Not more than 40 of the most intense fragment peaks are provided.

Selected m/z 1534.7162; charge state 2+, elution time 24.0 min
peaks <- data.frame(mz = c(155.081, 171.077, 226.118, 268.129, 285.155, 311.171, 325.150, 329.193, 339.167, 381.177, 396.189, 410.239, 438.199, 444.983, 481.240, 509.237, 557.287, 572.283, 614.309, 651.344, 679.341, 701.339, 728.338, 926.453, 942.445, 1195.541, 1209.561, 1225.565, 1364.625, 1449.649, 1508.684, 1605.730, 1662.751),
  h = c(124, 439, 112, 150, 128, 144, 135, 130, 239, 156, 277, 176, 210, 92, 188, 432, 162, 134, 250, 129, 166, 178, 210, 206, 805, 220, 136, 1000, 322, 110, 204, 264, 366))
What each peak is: 329.19: y3, 557.29: y5, 614.31: y6, 701.34: y7, 942.45: y10, 1225.57: y13, 1508.68: y16, 1605.73: y17, 1662.75: y18, 1195.54: y25++, 1364.63: y29++, 1449.65: y31++, 679.34: b8, 651.34: a8, 155.08: int GP, 171.08: int P(+15.99)G, 226.12: int PQ, 268.13: int P(+15.99)GP, 339.17: int PPGS, 381.18: int PPGE, 396.19: int P(+15.99)GPQ, 438.20: int PGEPG, 509.24: int P(+15.99)GPPGS
Interpretation: GIP(+15.99)GPPGSP(+15.99)GPQGFQGPPGEPGEPGSSGPMGPR
ID confidence: 0.30
Alternative assignments: GIPGPP(+15.99)GSP(+15.99)GPQGFQGPPGEPGEPGSSGPMGPR (0.05)
Same sequence; the site is what is uncertain.
Observed mass: 3067.418 Da

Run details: Enzyme used for proteolysis: trypsin. The mass spectrometer used for acquisition was Q Exactive.